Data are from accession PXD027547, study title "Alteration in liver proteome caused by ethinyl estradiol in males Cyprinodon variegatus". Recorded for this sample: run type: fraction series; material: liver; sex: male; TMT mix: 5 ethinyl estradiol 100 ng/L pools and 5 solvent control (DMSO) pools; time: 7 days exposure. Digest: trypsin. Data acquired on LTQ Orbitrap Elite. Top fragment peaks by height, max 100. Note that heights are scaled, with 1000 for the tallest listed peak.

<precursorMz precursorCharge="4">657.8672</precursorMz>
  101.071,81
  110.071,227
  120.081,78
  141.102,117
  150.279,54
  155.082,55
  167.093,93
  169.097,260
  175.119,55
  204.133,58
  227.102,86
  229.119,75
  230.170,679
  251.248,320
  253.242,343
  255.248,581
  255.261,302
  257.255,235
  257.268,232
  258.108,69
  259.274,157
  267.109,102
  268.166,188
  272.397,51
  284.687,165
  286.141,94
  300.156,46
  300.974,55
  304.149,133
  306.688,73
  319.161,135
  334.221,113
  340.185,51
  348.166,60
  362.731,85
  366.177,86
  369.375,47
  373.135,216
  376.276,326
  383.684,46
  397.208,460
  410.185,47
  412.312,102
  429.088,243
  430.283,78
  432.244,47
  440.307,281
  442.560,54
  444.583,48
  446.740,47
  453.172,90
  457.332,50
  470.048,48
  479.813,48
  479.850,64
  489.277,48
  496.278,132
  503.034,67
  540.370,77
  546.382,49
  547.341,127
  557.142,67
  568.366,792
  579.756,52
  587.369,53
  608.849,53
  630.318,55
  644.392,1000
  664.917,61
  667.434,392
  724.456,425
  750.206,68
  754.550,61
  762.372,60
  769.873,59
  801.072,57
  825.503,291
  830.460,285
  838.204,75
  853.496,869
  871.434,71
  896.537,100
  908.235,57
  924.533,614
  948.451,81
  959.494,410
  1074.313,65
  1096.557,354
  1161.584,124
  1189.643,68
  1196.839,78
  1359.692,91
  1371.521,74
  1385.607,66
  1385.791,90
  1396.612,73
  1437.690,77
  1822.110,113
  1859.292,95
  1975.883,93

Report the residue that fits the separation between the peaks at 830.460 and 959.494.
The interval measures 129.034 and matches glutamate (E), residue mass 129.043.

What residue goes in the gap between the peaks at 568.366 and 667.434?
The observed gap, 99.068, agrees with the residue mass of valine (V), 99.068.

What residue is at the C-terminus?
Lysine [K].

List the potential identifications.
[TMT6plex]-PIQVGEALPAVEVHEGEPGNK[TMT6plex] (confidence 99%)

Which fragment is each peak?
imm. Q 101.071
imm. H 110.071
cleaved tag 230.170
internal-GEA 258.108
internal-PAV 268.166
internal-VGE 286.141
internal-AVE 300.156
internal-EVH-H2O 348.166
internal-EVH 366.177
y_1 376.276
internal-PAVE 397.208
a_2 412.312
b_2 440.307
internal-HEGE 453.172
internal-PAVEV 496.278
a_3 540.370
y_3 547.341
b_3 568.366
y_4 644.392
b_4 667.434
b_5 724.456
a_6 825.503
y_6 830.460
b_6 853.496
a_7 896.537
b_7 924.533
y_7 959.494
y_8 1096.557

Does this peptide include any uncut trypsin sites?
No missed sites.

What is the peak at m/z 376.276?
For m/z 376.276, the assignment is y_1: the last residue (K), charge 1+.

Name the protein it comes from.
Peroxiredoxin-5 (A0A3Q2E111), residues 30 to 50.